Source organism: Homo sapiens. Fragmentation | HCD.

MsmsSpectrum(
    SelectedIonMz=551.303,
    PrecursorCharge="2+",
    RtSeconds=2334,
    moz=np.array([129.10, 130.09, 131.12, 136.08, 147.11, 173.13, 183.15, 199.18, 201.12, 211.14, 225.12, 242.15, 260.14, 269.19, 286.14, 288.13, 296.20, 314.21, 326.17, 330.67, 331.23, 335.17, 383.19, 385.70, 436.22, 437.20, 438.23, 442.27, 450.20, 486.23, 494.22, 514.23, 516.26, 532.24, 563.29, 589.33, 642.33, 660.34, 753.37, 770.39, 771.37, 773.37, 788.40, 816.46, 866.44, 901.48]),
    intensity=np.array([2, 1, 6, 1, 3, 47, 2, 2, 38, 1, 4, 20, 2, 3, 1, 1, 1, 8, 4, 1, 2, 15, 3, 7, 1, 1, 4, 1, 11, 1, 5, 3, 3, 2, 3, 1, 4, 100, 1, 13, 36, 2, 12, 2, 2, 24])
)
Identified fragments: 147.11 [y1 +K] | 335.17 [y3 +GM] | 450.20 [y4 +D] | 563.29 [y5 +I] | 660.34 [y6 +P] | 330.67 [y6^2] | 788.40 [y7 +Q] | 901.48 [y8 +I] | 201.12 [b2 +SL] | 314.21 [b3 +I] | 442.27 [b4 +Q] | 129.10 [y1-H2O] | 130.09 [y1-NH3] | 642.33 [y6-H2O] | 770.39 [y7-H2O] | 771.37 [y7-NH3] | 385.70 [y7-H2O^2] | 296.20 [b3-H2O] | 173.13 [a2] | 183.15 [internal PI-CO] | 211.14 [internal PI] | 242.15 [internal IQ] | 286.14 [internal IDG] | 326.17 [internal PID] | 383.19 [internal PIDG] | 514.23 [internal PIDGM]
Proposed peptide: SLIQPIDGMK
Estimated probability: 0.99
Molecular formula: C48H84N12O15S
Theoretical neutral mass: 1100.5900 Da
Intensity explained: 88%
Bonds covered: 7 of 9
Protein: Cerberus (CER1, O95813)
Observed mass: 1100.591 Da